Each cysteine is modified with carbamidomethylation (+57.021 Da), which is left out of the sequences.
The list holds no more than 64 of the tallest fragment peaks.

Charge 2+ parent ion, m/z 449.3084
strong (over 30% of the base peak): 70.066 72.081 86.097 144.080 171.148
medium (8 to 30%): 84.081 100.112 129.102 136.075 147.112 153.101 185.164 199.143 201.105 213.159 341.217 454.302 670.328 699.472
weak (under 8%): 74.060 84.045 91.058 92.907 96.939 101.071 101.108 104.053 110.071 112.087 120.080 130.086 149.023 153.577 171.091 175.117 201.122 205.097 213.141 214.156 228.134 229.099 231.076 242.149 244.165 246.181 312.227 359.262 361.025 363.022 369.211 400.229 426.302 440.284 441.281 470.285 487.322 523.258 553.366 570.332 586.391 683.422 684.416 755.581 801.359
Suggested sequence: VVLVQLVK
Reliability: 99%
Could also be: nothing close
PTMs: none; Error: -4.1 ppm; Intensity explained: 60%; Bond coverage: 6 of 7; Protein: Arginine--tRNA ligase (argS, A0A0K2GGE3); Residues: 371-378; Order not shown by the fragments: none
Assigned peaks: 72.081 is immonium V | 171.148 is a2 | 86.097 is immonium L/I | 341.217 is int LVQ | 185.164 is int VL-CO | 199.143 is b2 | 699.472 is y6 | 213.159 is int VL | 84.081 is immonium K-NH3 | 147.112 is y1 | 454.302 is int LVQL | 129.102 is y1-H2O | 244.165 is y4²⁺ | 487.322 is y4 | 359.262 is y3 | 242.149 is int QL | 101.071 is immonium Q | 228.134 is int VQ | 586.391 is y5 | 130.086 is y1-NH3 | 84.045 is immonium Q-NH3 | 312.227 is b3 | 246.181 is y2 | 440.284 is int VLVQ | 214.156 is int QL-CO | 101.108 is immonium K

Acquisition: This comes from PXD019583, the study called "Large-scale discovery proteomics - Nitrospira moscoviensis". Taxon: Nitrospira moscoviensis. Conditions of this sample: run type: fraction series; strain: M-1; genome: NZ_CP011801.1; material: cells; medium: NOB mineral salts medium with nitrite; setting: membrane bioreactor, steady state; extract: soluble protein fraction, high pH reversed-phase fractionated; fraction: high pH fraction 8. Protease for the digest: trypsin. Instrument = Q Exactive.